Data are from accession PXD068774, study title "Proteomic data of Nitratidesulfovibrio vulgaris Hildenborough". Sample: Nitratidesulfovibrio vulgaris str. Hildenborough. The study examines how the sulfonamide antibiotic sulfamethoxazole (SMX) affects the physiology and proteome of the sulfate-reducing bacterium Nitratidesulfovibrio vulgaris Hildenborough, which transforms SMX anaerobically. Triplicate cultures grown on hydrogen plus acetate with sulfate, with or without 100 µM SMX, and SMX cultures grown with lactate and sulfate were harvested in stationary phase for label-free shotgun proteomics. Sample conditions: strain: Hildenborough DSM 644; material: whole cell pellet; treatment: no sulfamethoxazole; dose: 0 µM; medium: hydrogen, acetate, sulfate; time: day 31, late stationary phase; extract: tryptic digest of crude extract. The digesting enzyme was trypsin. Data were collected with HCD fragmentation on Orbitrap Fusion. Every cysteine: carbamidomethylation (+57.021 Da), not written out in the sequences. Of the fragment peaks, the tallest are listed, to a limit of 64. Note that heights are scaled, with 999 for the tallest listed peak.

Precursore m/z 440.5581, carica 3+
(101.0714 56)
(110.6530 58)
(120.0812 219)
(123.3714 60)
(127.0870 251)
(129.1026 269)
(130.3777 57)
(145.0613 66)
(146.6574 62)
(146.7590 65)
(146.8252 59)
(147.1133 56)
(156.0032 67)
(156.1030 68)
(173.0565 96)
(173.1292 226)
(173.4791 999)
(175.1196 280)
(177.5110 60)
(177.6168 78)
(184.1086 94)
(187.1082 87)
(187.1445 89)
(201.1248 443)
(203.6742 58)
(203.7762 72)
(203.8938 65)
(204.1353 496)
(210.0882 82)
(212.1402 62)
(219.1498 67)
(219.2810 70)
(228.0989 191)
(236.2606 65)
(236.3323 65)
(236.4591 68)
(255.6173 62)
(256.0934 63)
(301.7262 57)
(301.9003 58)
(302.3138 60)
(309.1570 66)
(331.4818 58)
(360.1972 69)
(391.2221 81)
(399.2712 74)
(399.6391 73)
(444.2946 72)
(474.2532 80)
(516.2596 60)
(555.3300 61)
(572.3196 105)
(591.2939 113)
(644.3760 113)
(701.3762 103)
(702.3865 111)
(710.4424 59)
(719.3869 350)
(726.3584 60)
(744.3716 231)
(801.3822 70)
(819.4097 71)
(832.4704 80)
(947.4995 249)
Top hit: DGTVDIFRPDGK
Estimated confidence: very high, 99%
Modified residues: none
Calculated monoisotopic mass: 1318.6517 Da
Matched intensity: 31%
Cleavages seen: 7 of 11
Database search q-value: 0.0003
Protein's organism: Nitratidesulfovibrio vulgaris
Order not fixed by the main ion series: D1-G2, T3-V4, R8-D10
Peak assignments:
ion	m/z
Imm-F	120.0812
y1-H2O	129.1026
a2	145.0613
y1	147.1133
b2	173.0565
y2-NH3	187.1082
y2	204.1353
b3-H2O	256.0934
y6++	360.1972
y8++	474.2532
int(FRPD)	516.2596
y5	572.3196
y6-H2O	701.3762
y6	719.3869
y7	832.4704
y8	947.4995